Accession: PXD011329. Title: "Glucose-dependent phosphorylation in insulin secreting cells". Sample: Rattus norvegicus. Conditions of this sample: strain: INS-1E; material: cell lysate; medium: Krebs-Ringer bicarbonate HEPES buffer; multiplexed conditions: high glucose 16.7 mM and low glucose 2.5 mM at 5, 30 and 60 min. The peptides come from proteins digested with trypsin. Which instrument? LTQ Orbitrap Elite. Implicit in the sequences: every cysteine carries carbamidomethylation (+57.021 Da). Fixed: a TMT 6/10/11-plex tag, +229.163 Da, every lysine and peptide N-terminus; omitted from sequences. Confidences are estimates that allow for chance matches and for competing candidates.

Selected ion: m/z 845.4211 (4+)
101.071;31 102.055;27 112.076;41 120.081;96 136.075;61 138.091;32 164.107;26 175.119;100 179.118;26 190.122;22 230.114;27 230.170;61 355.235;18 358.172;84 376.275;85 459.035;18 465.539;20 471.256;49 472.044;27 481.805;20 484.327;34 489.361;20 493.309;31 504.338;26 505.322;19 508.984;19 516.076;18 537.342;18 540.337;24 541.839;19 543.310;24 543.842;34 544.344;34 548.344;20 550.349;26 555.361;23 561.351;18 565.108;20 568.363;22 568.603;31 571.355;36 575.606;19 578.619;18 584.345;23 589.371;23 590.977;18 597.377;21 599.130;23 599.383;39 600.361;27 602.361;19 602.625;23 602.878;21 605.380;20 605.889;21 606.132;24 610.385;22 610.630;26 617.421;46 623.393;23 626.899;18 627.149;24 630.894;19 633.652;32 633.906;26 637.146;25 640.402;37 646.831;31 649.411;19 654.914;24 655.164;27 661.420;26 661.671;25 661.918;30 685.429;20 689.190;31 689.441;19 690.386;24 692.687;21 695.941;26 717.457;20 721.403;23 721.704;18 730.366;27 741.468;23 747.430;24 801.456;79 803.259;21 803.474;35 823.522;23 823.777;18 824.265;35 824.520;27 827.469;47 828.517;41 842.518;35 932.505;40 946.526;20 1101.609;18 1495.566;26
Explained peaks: 175.12: y1 | 120.08: imm. F | 136.08: imm. Y | 230.17: tag ion | 932.51: b6 | 803.47: b5 | 842.52: y8 | 484.33: y4 | 101.07: imm. Q | 102.06: imm. E | 824.52: y8-H2O | 690.39: b4 | 543.31: b3 | 555.36: y5 | 741.47: y7
Putative peptide: NQAFIEMSTEEAANTMVNYYTSVAPVLR
Confidence in the match: fairly confident
Modified residues: only the fixed ones
Formula: C145[13C]4H233N36[15N]O48S2
Error: +2.3 ppm
Share of listed intensity explained: 22%
Backbone bonds with an ion: 9 of 27
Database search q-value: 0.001
Protein's organism: Rattus norvegicus
Residues whose order the peaks leave open: N1-A3, M7-Y20, S22-V23, P25-L27